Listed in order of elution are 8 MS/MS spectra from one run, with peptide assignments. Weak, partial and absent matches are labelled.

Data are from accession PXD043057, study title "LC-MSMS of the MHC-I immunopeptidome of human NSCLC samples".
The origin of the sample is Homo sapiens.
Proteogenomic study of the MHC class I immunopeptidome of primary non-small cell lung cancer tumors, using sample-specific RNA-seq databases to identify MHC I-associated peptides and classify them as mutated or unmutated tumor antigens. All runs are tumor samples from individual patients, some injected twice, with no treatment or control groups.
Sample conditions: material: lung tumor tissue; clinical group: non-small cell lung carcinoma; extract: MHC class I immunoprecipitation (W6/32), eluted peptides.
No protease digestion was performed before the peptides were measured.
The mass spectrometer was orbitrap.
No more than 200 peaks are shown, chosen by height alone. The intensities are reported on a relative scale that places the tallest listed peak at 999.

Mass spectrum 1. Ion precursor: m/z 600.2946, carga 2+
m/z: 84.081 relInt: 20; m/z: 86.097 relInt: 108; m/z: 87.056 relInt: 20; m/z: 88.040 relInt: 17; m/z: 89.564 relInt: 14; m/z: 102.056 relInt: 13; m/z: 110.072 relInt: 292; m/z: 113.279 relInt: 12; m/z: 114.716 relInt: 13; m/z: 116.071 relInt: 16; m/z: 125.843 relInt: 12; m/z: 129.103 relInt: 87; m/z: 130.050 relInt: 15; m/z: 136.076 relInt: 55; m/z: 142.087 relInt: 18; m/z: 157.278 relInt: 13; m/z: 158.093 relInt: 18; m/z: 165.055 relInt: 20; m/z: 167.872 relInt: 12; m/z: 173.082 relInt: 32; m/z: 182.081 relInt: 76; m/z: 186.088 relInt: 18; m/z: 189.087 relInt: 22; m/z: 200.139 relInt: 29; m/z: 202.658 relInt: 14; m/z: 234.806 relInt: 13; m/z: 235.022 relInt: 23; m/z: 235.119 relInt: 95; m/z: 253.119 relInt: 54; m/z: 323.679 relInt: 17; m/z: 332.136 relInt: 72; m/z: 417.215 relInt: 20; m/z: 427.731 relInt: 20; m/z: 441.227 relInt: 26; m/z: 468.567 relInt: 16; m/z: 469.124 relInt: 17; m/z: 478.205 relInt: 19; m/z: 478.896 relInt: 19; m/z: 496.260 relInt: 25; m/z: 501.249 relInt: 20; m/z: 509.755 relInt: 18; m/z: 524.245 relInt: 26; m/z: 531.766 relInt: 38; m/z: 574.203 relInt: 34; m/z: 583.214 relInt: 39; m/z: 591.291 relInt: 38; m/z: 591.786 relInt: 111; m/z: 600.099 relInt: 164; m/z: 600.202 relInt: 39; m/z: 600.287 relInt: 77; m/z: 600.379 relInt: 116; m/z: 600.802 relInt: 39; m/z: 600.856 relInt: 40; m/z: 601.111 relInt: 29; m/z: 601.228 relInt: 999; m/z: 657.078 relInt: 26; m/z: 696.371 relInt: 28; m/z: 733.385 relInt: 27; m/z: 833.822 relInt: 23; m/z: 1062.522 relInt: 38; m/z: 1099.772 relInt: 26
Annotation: 182.081 -> y1 +Y, 253.119 -> y2 +A, 1062.522 -> y9, 531.766 -> y9(2+), 235.119 -> b2 +HP, 478.205 -> b4 +DQ, 417.215 -> b7(2+) +KNI, 509.755 -> b9(2+) +NA, 332.136 -> b3-18, 501.249 -> b9-17(2+), 591.291 -> precursor-18(2+), 591.786 -> precursor-17(2+), 158.093 -> internal-NA-28, 186.088 -> internal-NA, 696.371 -> internal-PDQKNI, 84.081 -> immonium K-17, 86.097 -> immonium L/I, 87.056 -> immonium N, 88.040 -> immonium D, 110.072 -> immonium H, 136.076 -> immonium Y
Likeliest peptide: HPDQKNINAY 95%
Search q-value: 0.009 | Source protein: RNA-binding protein 34 (RBM34, P42696)

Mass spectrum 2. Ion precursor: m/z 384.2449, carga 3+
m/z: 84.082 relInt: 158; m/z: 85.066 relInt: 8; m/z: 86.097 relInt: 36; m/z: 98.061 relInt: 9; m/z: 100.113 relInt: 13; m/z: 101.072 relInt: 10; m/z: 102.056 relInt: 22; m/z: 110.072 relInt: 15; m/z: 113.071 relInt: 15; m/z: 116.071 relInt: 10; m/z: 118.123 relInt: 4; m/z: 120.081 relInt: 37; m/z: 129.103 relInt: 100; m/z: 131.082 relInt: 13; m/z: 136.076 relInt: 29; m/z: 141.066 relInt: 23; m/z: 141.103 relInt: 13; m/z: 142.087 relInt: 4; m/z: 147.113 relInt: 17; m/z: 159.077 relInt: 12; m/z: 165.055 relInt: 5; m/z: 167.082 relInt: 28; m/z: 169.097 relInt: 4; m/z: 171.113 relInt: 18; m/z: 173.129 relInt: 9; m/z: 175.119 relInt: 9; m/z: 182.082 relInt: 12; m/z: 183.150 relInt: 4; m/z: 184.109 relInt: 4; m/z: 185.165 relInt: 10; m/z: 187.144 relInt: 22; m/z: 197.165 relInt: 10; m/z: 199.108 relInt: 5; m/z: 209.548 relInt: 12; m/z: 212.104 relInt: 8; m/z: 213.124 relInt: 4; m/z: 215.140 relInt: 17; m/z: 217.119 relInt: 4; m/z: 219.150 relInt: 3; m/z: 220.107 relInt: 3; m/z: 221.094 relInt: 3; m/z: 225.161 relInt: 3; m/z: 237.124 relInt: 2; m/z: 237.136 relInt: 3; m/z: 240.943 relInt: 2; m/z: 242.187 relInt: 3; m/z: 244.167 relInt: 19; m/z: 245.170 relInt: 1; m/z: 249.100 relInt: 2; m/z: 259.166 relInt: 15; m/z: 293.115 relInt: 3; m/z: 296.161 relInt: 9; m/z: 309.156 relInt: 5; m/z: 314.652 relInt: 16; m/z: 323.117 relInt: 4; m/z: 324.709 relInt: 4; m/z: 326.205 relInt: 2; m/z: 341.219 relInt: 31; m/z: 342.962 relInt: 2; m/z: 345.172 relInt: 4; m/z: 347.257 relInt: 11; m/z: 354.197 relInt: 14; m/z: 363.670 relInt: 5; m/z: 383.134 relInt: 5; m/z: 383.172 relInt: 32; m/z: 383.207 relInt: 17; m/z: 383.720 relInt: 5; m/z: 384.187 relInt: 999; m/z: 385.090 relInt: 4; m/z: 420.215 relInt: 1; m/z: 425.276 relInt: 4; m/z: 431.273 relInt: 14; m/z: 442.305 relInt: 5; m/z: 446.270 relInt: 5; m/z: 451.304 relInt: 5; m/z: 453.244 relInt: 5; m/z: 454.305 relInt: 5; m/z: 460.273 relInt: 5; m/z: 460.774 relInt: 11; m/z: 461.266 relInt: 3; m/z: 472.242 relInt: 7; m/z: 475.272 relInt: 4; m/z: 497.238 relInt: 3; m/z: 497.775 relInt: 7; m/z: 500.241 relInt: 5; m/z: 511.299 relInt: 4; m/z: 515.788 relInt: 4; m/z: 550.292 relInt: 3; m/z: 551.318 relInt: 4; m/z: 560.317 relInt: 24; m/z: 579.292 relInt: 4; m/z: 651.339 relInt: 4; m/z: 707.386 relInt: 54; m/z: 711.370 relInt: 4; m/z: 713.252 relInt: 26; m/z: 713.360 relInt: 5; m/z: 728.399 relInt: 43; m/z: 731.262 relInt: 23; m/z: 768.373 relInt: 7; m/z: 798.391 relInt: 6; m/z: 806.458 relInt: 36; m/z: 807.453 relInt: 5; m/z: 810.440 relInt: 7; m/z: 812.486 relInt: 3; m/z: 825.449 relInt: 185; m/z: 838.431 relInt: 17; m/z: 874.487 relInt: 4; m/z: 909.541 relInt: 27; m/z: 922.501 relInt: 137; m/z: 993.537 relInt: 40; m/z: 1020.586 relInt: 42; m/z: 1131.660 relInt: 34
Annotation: 147.113 -> y1 +K, 244.167 -> y2 +P, 341.219 -> y3 +P, 171.113 -> y3(2+), 454.305 -> y4 +L, 812.486 -> y7 +TEK, 909.541 -> y8 +P, 242.187 -> b2 +KL, 129.103 -> y1-18, 446.270 -> y8-18(2+), 225.161 -> b2-17, 551.318 -> b5-18, 84.082 -> immonium K-17, 86.097 -> immonium L/I, 102.056 -> immonium E, 245.170 -> y2 isotope
Likeliest peptide: KLPTEKLPPK 90%
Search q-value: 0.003 | Source protein: Zinc finger protein 40 (HIVEP1, P15822)
Further peaks fit a co-eluting peptide: KTLVFEQRK [z=3] - 431.273 -> y3, 442.305 -> b4, 560.317 -> y4, 707.386 -> y5, 806.458 -> y6, 1020.586 -> y8

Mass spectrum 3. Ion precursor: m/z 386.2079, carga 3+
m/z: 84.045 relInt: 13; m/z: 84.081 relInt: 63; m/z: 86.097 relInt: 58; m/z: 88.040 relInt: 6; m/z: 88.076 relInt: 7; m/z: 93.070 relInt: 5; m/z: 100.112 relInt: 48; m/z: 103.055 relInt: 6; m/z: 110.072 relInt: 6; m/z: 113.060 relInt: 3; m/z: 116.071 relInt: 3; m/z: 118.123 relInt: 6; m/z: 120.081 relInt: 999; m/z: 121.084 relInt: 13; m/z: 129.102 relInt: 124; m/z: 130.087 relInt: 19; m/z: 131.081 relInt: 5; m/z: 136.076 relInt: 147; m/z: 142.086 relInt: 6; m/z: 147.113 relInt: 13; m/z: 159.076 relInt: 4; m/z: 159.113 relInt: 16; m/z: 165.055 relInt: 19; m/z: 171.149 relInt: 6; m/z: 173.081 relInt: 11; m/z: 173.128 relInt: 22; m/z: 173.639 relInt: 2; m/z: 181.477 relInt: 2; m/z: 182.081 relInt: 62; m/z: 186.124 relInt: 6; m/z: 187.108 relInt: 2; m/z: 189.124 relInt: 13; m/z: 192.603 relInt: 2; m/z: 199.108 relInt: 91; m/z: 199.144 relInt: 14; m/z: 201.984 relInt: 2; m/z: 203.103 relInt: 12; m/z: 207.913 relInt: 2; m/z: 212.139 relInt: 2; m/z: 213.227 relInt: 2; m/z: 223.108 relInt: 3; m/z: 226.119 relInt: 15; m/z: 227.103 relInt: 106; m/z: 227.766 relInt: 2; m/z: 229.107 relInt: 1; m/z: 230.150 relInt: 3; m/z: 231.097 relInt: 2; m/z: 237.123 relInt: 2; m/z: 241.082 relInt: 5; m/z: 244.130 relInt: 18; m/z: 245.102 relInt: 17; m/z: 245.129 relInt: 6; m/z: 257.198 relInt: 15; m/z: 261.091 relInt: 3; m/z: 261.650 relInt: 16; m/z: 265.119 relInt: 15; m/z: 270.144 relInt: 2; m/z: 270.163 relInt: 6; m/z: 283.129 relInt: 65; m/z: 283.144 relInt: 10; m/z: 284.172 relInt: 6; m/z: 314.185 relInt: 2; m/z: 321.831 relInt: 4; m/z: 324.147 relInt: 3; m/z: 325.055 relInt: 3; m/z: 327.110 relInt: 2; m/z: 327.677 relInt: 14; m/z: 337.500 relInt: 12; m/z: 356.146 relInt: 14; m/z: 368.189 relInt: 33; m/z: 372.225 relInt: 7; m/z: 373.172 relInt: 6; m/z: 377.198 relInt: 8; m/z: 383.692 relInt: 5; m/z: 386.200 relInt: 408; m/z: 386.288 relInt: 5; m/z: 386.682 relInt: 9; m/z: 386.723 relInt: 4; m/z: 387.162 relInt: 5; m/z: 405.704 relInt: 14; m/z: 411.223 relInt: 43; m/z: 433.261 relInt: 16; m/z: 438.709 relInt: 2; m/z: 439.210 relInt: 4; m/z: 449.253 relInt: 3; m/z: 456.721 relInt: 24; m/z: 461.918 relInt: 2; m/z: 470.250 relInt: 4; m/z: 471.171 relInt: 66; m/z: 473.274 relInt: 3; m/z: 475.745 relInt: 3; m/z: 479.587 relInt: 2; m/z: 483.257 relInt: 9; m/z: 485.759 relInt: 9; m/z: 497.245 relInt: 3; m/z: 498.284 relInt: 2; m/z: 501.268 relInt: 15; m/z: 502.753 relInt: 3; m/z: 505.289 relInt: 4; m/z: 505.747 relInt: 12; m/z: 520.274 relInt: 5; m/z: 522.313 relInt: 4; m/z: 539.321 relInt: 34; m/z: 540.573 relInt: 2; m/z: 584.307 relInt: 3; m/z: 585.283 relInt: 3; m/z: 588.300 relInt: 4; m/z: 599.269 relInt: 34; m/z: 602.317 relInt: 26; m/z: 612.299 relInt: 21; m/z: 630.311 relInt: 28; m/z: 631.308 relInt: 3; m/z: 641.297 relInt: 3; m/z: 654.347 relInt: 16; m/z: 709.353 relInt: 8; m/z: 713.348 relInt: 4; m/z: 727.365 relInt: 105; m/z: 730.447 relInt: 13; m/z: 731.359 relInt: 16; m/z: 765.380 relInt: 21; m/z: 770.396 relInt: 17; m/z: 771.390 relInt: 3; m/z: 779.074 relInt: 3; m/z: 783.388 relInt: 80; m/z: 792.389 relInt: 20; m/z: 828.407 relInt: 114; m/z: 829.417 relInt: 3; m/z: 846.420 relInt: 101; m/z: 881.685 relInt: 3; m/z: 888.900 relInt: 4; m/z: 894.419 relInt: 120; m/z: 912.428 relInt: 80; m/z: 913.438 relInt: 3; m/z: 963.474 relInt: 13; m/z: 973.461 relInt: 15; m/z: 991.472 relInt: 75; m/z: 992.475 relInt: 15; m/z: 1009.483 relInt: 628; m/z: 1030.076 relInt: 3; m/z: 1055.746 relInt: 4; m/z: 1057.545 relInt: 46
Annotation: no ion series assigned
Likeliest peptide: unknown
Several fragments fit a peptide of similar m/z: FPEEDKKTY [z=3] - 182.081 -> y1, 245.129 -> b2, 283.129 -> y2, 411.223 -> y3, 539.321 -> y4, 654.347 -> y5, 783.388 -> y6, 912.428 -> y7, 1009.483 -> y8

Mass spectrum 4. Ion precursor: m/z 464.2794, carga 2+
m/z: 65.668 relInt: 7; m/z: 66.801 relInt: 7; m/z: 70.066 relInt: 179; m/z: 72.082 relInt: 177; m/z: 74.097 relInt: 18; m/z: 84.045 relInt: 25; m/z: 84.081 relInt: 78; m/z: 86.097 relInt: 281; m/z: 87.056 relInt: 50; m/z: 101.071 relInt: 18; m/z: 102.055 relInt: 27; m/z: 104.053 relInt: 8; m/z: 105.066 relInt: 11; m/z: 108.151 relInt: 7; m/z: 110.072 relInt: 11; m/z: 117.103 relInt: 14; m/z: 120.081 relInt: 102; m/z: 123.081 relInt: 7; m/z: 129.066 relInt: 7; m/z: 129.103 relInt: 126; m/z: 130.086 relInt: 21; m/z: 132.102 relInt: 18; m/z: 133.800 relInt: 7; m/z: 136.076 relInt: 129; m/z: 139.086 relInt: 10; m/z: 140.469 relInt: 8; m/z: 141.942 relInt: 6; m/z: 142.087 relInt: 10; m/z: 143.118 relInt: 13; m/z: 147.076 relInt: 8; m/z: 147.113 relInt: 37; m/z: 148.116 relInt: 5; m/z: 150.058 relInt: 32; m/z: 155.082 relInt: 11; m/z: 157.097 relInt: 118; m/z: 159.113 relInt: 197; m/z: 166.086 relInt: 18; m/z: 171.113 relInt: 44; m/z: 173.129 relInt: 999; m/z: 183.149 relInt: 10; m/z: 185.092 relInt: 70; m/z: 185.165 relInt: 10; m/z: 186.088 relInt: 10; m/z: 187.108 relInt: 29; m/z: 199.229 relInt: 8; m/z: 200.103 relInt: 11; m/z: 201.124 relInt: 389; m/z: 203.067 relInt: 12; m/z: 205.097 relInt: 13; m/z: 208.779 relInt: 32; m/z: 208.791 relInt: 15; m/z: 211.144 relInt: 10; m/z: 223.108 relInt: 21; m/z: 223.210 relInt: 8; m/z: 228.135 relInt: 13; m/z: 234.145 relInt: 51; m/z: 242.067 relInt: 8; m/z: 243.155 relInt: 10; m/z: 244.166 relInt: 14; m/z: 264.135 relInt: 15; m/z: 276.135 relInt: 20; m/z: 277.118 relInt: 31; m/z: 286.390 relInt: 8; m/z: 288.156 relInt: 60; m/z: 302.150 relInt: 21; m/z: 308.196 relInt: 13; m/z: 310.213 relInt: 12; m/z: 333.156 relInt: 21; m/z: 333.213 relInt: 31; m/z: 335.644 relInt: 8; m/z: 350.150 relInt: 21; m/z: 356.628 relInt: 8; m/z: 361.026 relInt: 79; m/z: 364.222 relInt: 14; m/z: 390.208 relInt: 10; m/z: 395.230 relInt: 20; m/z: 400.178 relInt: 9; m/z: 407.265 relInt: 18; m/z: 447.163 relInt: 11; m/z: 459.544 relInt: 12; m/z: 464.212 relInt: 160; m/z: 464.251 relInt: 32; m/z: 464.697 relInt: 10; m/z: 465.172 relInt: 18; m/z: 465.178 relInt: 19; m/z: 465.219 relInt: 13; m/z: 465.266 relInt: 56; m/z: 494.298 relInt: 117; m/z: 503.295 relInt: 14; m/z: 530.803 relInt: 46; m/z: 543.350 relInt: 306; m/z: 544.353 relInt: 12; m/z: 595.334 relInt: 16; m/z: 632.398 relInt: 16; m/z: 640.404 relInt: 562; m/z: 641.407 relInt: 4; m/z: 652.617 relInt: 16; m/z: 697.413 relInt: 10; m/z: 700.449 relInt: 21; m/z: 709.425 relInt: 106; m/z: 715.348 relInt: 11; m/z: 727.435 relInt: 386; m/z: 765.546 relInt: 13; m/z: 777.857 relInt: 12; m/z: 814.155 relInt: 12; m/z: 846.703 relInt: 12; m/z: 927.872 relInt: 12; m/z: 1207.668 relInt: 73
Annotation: 147.113 -> y1 +K, 244.166 -> y2 +P, 543.350 -> y5 +VSL, 640.404 -> y6 +P, 727.435 -> y7 +S, 364.222 -> y7(2+), 201.124 -> b2 +SI, 288.156 -> b3 +S, 129.103 -> y1-18, 130.086 -> y1-17, 709.425 -> y7-18, 173.129 -> a2, 157.097 -> internal-SP-28, 159.113 -> internal-VS-28, 183.149 -> internal-LP-28, 185.092 -> internal-SP, 187.108 -> internal-VS, 211.144 -> internal-LP, 494.298 -> internal-PVSLP, 70.066 -> immonium P, 72.082 -> immonium V, 84.081 -> immonium K-17, 86.097 -> immonium L/I, 148.116 -> y1 isotope, 544.353 -> y5 isotope, 641.407 -> y6 isotope
Likeliest peptide: SISPVSLPK 90%
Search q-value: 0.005 | Source protein: Rho GTPase-activating protein SYDE2 (SYDE2, Q5VT97)

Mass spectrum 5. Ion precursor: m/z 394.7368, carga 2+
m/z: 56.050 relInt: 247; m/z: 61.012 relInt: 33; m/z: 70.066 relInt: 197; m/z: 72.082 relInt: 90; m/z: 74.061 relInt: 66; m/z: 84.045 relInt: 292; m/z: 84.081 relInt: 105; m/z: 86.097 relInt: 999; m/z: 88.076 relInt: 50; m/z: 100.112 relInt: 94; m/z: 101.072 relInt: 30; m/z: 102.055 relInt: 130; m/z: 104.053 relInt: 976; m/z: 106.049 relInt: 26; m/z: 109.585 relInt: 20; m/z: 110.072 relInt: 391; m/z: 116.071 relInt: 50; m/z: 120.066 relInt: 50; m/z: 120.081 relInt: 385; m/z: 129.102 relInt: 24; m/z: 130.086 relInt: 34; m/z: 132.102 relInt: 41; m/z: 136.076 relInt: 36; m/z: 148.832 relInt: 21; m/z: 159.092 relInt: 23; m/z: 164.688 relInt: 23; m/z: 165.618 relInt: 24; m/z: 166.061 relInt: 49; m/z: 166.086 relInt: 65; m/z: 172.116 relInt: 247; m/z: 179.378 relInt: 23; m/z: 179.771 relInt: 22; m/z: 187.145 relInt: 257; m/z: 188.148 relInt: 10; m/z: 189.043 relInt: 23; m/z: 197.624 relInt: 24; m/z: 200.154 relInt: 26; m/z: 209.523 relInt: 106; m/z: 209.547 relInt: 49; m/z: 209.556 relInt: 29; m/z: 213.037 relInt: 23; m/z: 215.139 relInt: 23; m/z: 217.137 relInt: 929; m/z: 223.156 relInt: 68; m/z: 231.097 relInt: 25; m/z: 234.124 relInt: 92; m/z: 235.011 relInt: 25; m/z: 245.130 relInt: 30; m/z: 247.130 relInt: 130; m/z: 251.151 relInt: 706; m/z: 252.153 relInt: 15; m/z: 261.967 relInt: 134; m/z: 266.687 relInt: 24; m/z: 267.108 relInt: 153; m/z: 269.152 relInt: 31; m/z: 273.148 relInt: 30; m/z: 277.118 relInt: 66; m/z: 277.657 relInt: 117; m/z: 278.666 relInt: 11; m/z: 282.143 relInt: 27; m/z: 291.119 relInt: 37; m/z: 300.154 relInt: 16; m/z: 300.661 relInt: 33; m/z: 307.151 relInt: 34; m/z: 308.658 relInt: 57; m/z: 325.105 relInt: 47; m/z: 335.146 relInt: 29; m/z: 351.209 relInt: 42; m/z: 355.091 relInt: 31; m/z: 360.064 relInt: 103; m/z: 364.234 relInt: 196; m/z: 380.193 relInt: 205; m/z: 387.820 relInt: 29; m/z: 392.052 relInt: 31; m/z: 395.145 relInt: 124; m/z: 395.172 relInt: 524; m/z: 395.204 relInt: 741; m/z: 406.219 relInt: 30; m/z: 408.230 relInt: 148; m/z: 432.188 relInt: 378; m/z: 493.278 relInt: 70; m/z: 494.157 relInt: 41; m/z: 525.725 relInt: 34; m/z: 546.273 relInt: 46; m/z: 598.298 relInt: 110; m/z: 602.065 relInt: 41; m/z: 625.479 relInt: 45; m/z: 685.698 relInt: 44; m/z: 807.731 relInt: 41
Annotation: no ion series assigned
Likeliest peptide: no confident match

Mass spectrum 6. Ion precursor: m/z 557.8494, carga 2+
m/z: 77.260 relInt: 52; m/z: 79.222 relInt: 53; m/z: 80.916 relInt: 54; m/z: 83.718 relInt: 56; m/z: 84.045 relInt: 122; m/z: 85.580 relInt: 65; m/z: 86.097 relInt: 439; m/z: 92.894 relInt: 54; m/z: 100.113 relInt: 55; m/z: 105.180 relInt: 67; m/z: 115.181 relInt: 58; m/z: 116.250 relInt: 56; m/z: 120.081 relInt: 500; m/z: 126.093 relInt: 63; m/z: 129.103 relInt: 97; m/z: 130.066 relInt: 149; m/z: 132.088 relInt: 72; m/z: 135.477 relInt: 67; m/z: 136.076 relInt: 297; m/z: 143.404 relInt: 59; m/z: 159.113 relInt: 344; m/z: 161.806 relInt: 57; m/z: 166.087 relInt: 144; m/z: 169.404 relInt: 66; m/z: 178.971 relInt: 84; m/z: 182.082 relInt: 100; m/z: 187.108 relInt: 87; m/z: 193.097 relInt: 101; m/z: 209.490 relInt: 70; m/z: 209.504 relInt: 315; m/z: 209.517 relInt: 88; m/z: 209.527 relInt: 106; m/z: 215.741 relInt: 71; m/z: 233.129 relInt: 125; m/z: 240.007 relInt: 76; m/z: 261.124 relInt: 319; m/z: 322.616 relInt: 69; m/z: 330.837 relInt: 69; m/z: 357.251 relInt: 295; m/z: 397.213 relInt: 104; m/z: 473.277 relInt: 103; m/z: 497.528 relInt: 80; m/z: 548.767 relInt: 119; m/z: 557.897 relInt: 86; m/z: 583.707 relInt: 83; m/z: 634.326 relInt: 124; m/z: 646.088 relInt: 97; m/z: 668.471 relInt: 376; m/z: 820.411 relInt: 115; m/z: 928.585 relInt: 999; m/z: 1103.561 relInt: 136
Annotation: no ion series assigned
Likeliest peptide: unknown

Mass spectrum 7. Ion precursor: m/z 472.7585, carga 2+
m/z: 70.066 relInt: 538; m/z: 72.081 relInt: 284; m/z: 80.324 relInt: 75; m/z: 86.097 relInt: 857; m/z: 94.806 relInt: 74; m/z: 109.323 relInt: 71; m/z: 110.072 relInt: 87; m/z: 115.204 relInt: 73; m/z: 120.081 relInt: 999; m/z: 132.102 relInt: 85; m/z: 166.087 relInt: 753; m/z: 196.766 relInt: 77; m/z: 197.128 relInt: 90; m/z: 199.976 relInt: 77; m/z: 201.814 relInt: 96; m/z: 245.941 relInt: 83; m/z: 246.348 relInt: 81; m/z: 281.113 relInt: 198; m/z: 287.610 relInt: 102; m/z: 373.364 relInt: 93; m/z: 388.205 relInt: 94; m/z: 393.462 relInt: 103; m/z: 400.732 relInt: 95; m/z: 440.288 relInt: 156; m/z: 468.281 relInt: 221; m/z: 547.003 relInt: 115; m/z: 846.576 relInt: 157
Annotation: 166.087 -> y1 +F, 281.113 -> y2 +D, 197.128 -> b2 +VP, 468.281 -> b5 +ASL, 440.288 -> a5, 70.066 -> immonium P, 72.081 -> immonium V, 86.097 -> immonium L/I, 120.081 -> immonium F
Likeliest peptide: VPASLPVDF 80%

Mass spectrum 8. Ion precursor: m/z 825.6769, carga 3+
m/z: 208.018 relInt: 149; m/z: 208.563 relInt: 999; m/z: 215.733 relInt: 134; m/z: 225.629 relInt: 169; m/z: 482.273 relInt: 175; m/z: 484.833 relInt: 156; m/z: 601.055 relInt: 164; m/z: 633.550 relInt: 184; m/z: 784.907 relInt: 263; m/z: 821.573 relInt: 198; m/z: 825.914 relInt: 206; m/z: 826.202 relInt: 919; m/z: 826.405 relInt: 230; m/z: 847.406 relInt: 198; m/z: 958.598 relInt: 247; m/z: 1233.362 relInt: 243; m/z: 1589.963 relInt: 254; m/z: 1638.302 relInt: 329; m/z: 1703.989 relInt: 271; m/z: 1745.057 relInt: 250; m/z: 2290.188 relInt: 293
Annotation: no ion series assigned
Likeliest peptide: no confident match